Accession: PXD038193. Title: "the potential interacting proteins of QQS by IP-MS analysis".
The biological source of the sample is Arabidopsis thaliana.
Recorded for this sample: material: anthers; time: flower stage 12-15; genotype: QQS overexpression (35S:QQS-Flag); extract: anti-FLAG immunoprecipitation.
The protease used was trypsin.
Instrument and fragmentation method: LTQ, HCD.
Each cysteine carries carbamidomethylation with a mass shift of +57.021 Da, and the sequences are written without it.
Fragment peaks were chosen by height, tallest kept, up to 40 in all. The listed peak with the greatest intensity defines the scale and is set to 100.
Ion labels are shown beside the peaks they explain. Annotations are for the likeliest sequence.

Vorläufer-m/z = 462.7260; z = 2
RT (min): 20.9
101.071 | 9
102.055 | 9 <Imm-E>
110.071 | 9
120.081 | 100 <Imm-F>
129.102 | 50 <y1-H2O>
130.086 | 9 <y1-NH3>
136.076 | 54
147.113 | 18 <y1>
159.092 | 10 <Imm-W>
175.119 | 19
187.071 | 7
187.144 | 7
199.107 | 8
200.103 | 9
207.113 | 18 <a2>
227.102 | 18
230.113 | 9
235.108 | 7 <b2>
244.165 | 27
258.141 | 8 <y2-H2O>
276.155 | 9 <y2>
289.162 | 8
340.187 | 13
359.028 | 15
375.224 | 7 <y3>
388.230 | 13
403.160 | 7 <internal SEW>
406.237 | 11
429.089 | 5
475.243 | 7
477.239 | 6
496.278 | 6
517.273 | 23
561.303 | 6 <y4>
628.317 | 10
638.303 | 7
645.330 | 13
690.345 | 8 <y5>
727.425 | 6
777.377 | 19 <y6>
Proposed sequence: FSEWVEK
Est. probability: 0.99
Molecular formula: C44H61N9O13 | Monoisotopic mass: 923.4389 Da | Mass error: -1.6 ppm | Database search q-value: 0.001 | Neutral mass: 923.437 Da | Residues the ladder does not order: none